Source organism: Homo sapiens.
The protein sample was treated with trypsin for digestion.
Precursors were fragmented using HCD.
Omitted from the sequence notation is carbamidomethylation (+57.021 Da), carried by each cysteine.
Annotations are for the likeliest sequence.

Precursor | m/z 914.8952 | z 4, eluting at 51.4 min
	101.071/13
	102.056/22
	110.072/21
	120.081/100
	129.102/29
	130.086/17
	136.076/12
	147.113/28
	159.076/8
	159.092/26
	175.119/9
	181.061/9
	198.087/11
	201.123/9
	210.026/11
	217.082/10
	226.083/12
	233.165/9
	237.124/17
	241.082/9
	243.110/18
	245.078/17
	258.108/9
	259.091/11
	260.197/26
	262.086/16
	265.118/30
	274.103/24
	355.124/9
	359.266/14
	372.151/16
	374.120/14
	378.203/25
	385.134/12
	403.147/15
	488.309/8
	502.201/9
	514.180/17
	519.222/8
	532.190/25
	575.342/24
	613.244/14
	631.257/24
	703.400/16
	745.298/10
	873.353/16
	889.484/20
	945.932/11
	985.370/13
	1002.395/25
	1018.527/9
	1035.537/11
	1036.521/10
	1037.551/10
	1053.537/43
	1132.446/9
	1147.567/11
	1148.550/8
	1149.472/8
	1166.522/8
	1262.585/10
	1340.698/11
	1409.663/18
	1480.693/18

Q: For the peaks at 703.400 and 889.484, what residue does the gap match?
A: Delta = 186.084; match: tryptophan (W) (residue mass 186.079).

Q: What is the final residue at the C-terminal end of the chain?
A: Lysine [K].

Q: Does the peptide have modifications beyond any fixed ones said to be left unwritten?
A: Yes, oxidation on M13.

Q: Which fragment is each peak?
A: 101.071 imm(Q), 102.056 imm(E), 110.072 imm(H), 120.081 imm(F), 129.102 y1-H2O, 130.086 y1-NH3, 147.113 y1, 159.076 b2, 159.092 imm(W), 217.082 internal ES, 241.082 internal EE-H2O, 243.110 internal NQ, 245.078 internal DE, 258.108 internal QE, 259.091 internal EE, 260.197 y2, 262.086 internal NM(ox), 274.103 b3, 359.266 y3, 372.151 internal NQE, 374.120 internal DEE, 385.134 b4-H2O, 403.147 b4, 488.309 y4, 514.180 b5-H2O, 519.222 internal NQEF, 532.190 b5, 575.342 y5, 613.244 b6-H2O, 631.257 b6, 703.400 y6, 745.298 b7, 873.353 b8, 889.484 y7, 945.932 y16++, 985.370 b9-NH3, 1002.395 b9, 1018.527 y8, 1132.446 b10-NH3, 1147.567 y9, 1149.472 b10, 1262.585 y10, 1409.663 y11, 1480.693 y12

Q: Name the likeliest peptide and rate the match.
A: TGDEEVNQEFINM(ox)NESDAHAFDEEWQSEVLK (prob. 0.99)

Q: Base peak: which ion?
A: The peak at m/z 120.081 is the ion imm(F), which here means the immonium ion of phenylalanine.

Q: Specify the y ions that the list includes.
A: y1, y2, y3, y4, y5, y6, y7, y8, y9, y10, y11, y12 and y16.

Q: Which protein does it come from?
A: Myeloid leukemia factor 1 (MLF1, P58340), residues 175 to 205.

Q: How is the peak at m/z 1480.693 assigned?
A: The annotation at m/z 1480.693 is y12, which stands for the last 12 residues (AFDEEWQSEVLK), charge 1+.